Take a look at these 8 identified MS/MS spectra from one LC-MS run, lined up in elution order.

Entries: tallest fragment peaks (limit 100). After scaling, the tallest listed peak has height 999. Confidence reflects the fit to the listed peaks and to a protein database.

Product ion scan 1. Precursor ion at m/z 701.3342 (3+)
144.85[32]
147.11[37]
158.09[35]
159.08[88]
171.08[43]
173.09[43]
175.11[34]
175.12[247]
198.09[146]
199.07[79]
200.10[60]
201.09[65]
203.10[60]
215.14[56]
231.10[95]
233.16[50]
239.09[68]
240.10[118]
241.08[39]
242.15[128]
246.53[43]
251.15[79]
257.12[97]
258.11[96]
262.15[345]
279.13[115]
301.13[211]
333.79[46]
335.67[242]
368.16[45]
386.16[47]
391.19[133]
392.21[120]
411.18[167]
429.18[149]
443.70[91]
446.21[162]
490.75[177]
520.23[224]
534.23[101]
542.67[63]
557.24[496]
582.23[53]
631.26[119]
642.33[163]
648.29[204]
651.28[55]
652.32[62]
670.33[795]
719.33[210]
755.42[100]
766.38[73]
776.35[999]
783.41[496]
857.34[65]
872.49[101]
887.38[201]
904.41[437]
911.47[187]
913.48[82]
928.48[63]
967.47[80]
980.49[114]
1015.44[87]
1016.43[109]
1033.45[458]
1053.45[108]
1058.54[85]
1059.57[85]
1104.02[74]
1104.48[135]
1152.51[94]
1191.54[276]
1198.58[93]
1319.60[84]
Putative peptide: HYQQLLQSAEQGAQEESR (confidence 0.99)
Mass error: -0.8 ppm; Intensity explained: 77%; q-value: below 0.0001; Source protein: Plectin (PLEC, A0A8I3N0L9); Protein positions: 1043-1060; Residues the ladder does not order: H1-Y2
Ions assigned:
158.09,y1-NH3
159.08,internal SA
173.09,internal AE-CO
175.12,y1
200.10,internal AQ
201.09,internal AE
240.10,internal EQ-H2O
242.15,internal QL
257.12,internal QQ
258.11,internal EQ
262.15,y2
279.13,b4++
301.13,b2
335.67,b5++
386.16,internal AEQG
391.19,y3
392.21,b6++
411.18,b3-H2O
429.18,b3
443.70,y8-H2O++
490.75,b8-H2O++
520.23,y4
557.24,b4
631.26,y5-NH3
642.33,a5
648.29,y5
651.28,y12-H2O++
652.32,b5-H2O
670.33,b5
719.33,y6
755.42,a6
766.38,b6-NH3
776.35,y7
783.41,b6
887.38,y8-NH3
904.41,y8
911.47,b7
980.49,b8-H2O
1015.44,y9-H2O
1016.43,y9-NH3
1033.45,y9
1104.48,y10
1198.58,b10

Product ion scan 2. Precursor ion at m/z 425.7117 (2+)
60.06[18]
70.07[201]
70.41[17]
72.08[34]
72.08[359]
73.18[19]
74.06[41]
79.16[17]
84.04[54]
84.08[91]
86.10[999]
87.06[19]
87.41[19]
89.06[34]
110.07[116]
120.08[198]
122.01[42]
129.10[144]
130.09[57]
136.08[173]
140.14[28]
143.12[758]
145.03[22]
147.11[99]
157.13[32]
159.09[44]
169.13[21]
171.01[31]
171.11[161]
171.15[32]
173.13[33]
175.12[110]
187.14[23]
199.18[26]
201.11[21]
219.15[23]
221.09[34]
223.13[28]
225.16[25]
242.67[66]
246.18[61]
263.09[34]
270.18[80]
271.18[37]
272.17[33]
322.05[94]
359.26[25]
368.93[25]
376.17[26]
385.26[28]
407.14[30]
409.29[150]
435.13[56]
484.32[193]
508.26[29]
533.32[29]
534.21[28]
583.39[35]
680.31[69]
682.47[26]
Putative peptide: GLGDC[+45.9877]LVK (confidence 0.90)
Ions assigned:
72.08,V immonium
84.08,K-NH3 immonium
86.10,L/I immonium
129.10,y1-H2O
130.09,y1-NH3
143.12,a2
147.11,y1
171.11,b2
246.18,y2
263.09,internal C[+45.9877]L
322.05,internal GDC[+45.9877]
359.26,y3
435.13,internal LGDC[+45.9877]
508.26,y4
680.31,y6

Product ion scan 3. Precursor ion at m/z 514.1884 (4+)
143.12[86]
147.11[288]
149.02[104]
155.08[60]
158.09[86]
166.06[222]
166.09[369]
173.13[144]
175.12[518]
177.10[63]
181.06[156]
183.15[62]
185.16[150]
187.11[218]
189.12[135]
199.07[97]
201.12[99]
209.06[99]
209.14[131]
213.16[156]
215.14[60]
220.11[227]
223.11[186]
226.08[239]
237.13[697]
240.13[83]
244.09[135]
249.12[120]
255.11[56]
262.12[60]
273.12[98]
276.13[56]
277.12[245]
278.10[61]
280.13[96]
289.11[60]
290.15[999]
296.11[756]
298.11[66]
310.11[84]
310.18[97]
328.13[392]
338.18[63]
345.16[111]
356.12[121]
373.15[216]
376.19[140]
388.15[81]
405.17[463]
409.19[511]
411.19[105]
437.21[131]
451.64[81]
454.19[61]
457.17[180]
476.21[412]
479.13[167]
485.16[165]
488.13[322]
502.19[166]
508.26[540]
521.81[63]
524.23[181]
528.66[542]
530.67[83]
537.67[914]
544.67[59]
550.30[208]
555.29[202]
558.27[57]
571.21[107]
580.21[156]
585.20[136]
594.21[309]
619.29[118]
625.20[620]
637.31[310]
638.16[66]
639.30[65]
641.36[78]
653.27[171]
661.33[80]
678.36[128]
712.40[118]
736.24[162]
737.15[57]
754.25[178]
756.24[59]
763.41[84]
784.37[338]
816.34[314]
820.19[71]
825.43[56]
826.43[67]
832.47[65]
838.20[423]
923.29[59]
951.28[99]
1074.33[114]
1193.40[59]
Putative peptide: VHTEC[+45.9877]C[+45.9877]HGDLLEC[+45.9877]ADDR (confidence 0.90)
Source protein: Albumin (ALB, P02768); Protein positions: 265-281
Ions assigned:
158.09,y1-NH3
175.12,y1
209.14,a2
237.13,b2
273.12,y2-NH3
290.15,y2
310.11,internal HGD
338.18,b3
405.17,y3
451.64,b7++
476.21,y4
528.66,b9-H2O++
537.67,b9++
585.20,b10-H2O++
594.21,b10++
625.20,y5
736.24,y6-H2O
754.25,y6
1074.33,b9

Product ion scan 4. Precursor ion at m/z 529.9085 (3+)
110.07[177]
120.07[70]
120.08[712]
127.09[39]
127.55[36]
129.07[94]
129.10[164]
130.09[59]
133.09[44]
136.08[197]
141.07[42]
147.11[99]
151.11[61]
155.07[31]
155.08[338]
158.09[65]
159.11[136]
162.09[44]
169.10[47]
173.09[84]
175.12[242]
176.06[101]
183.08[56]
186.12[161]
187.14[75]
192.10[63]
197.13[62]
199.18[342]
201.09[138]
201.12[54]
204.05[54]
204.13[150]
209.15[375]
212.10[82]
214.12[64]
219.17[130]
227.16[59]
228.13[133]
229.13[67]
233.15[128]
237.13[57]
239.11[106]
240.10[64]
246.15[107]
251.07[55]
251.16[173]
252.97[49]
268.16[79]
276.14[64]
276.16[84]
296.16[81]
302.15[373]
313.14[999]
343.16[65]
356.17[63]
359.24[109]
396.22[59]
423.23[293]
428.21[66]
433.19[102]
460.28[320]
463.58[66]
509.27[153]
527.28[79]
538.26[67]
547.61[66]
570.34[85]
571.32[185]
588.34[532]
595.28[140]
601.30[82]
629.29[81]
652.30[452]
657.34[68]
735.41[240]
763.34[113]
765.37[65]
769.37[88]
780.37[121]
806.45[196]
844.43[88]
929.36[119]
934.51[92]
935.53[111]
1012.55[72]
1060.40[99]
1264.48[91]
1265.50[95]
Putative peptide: IIPGFMC[+45.9877]QGGDFTR (confidence 0.90)
Ions assigned:
120.08,F immonium
158.09,y1-NH3
175.12,y1
199.18,a2
268.16,internal IPG
276.16,y2
302.15,internal PGF
423.23,y3
433.19,internal PGFM
538.26,y4
595.28,y5
652.30,y6
763.34,y7-NH3
780.37,y7
929.36,y8
1060.40,y9
1264.48,y11
1265.50,y11 iso1
Probably co-isolated: EAINVEQAFQTIAR, charge 3, m/z 530.61; its peaks: b2 201.09, y2 246.15, y3 359.24, b4 428.21, y4 460.28, b5 527.28, y5 588.34, y6 735.41, y7 806.45, y8 934.51

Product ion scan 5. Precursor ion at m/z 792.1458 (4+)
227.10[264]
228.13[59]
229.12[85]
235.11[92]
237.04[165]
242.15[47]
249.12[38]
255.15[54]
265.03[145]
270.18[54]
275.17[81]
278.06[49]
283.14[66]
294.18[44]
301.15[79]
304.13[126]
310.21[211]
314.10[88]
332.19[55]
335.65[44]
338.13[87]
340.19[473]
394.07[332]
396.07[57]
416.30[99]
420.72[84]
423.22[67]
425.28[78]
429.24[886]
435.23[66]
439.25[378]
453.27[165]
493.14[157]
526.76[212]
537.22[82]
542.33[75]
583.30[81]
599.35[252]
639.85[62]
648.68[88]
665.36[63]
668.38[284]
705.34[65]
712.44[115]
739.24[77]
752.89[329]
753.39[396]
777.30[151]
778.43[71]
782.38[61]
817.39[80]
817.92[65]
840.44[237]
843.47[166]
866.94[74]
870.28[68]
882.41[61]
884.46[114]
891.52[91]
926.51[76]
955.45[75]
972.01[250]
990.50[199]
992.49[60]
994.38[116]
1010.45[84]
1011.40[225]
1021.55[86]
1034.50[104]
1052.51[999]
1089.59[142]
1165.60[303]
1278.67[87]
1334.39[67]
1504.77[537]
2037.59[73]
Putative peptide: YASIC[+45.9877]QQNGIVPIVEPEILPDGDHDLKR (confidence 0.90)
Ions assigned:
235.11,b2
270.18,internal GIV
304.13,b3-H2O
310.21,internal IVP
340.19,internal PEI
416.30,y3
420.72,y7++
435.23,b4
439.25,internal PIVE
453.27,internal PEIL
526.76,y9++
583.30,y10++
639.85,y11++
668.38,y5
752.89,y13++
753.39,y13++ iso1
840.44,y7
866.94,y15++
955.45,y8
972.01,y17++
994.38,b9-NH3
1011.40,b9
1021.55,y18++
1034.50,y9-H2O
1052.51,y9
1165.60,y10
1278.67,y11
1504.77,y13

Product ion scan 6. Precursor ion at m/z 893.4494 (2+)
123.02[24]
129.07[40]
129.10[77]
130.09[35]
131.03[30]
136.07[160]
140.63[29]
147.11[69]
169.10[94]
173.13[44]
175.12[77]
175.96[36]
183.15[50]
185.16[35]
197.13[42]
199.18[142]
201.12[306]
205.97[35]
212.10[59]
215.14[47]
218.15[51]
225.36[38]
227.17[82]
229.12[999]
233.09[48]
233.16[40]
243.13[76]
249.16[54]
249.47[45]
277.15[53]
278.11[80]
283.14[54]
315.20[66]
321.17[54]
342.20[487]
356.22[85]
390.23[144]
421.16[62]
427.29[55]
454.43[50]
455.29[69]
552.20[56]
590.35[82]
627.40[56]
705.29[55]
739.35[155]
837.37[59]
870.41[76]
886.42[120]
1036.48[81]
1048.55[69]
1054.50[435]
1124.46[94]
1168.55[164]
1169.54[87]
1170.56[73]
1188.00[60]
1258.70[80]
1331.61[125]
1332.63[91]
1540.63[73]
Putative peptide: VELLYNPAFC[+45.9877]SLATAK (confidence 0.90)
Source protein: Complement C3 (C3, Q2UVX4); Protein positions: 863-878
Ions assigned:
129.10,y1-H2O
130.09,y1-NH3
136.07,Y immonium
147.11,y1
169.10,internal PA
199.18,internal LL-CO
201.12,a2
212.10,internal NP
215.14,internal EL-CO
218.15,y2
227.17,internal LL
229.12,b2
243.13,internal EL
249.16,internal LY-CO
277.15,internal LY
278.11,internal YN
283.14,internal NPA
342.20,b3
356.22,internal ELL
390.23,y4
421.16,internal C[+45.9877]SLA
427.29,a4
455.29,b4
552.20,internal PAFC[+45.9877]S
590.35,y6
739.35,y7
886.42,y8
1036.48,y10-H2O
1054.50,y10
1168.55,y11
1331.61,y12

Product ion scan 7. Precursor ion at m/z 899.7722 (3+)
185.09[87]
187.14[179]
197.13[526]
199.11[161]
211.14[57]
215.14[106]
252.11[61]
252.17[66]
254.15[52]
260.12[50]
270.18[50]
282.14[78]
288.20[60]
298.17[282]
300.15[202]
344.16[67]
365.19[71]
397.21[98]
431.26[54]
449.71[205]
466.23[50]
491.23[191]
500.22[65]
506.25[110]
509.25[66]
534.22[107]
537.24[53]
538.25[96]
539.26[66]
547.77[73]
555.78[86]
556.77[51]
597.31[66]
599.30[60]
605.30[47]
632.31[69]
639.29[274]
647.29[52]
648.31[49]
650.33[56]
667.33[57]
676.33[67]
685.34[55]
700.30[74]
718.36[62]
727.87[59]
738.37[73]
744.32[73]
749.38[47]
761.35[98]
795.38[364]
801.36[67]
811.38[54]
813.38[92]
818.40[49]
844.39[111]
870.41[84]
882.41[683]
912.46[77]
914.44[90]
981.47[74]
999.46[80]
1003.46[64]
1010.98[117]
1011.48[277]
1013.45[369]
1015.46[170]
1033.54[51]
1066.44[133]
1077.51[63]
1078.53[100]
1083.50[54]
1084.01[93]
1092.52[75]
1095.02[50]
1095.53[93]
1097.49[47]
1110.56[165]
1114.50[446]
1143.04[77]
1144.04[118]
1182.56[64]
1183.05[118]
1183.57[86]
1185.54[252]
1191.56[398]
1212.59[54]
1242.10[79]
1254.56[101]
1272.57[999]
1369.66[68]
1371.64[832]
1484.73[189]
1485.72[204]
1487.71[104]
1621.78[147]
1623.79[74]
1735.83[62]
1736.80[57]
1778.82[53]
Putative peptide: LTTPTYGDLNHLVSATMSGVTTC[+45.9877]LR (confidence 0.90)
Ions assigned:
187.14,a2
197.13,b2-H2O
199.11,internal TP
215.14,b2
252.11,internal NH
260.12,internal SAT
282.14,internal TTP-H2O
288.20,y2
298.17,b3-H2O
300.15,internal TTP
365.19,internal LNH
534.22,internal PTYGD
538.25,y4
639.29,y5
738.37,y6
795.38,y7
811.38,y15++
882.41,y8
1010.98,y19++
1011.48,y19++ iso1
1013.45,y9
1083.50,y20-H2O++
1084.01,y20-NH3++
1092.52,y20++
1097.49,y10-NH3
1114.50,y10
1143.04,y21++
1182.56,y22-H2O++
1183.05,y22-NH3++
1185.54,y11
1191.56,y22++
1242.10,y23++
1254.56,y12-H2O
1272.57,y12
1371.64,y13
1484.73,y14
1621.78,y15
1735.83,y16

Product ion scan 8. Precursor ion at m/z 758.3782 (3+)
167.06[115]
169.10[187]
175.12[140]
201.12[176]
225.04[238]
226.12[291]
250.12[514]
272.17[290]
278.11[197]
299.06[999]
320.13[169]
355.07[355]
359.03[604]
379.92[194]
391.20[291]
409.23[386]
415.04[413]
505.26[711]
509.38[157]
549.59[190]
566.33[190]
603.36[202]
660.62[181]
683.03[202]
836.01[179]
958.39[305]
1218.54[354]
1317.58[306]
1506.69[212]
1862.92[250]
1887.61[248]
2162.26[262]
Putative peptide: NYLPAINGIVFLVDC[+45.9877]ADHPR (confidence 0.90)
Ions assigned:
175.12,y1
250.12,a2
272.17,y2
278.11,b2
391.20,b3
409.23,y3
566.33,internal PAINGI
958.39,y8
1218.54,y10

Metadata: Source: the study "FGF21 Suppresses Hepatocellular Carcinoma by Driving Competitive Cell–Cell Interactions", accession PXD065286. The sample was taken from Canis lupus familiaris. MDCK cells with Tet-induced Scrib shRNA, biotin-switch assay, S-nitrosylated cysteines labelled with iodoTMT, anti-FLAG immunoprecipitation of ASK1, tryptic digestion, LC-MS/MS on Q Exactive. Recorded for this sample: strain: MDCK; material: cells; genotype: FLAG-tagged ASK1 stable expression with tetracycline-inducible Scrib shRNA; extract: biotin switch, anti-FLAG immunoprecipitation of ASK1, trypsin digest. Cleavage enzyme: trypsin. Acquired on Q Exactive.